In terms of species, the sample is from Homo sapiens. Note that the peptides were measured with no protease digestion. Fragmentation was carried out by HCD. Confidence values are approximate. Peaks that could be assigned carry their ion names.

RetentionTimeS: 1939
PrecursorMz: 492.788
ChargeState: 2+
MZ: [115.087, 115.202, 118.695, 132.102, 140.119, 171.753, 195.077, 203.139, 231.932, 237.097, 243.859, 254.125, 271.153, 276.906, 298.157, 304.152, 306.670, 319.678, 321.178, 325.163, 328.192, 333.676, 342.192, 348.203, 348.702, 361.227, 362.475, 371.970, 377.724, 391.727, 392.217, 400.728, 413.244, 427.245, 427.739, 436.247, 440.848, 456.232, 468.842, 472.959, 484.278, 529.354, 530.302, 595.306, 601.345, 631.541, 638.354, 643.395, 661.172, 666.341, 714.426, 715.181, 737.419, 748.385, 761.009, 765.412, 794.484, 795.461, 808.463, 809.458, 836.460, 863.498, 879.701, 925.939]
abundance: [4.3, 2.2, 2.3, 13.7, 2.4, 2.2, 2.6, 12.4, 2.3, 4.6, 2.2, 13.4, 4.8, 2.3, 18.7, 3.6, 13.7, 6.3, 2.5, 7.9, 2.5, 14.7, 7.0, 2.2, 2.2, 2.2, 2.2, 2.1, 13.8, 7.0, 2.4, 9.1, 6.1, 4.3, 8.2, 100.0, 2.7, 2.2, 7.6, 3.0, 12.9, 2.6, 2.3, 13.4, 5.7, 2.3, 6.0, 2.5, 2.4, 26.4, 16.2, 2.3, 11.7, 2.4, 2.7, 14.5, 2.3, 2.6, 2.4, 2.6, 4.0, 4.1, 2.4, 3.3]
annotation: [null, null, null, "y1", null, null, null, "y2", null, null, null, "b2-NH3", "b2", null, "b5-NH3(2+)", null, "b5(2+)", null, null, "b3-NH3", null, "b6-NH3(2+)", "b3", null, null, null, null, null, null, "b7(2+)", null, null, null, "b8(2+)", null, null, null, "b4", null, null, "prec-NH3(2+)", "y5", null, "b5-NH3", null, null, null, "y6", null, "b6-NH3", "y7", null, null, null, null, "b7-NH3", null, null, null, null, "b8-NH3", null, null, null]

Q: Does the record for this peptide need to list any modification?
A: Negative.

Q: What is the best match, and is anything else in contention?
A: NRANRAVAI (99%)

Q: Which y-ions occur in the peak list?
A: y1, y2, y5, y6 and y7.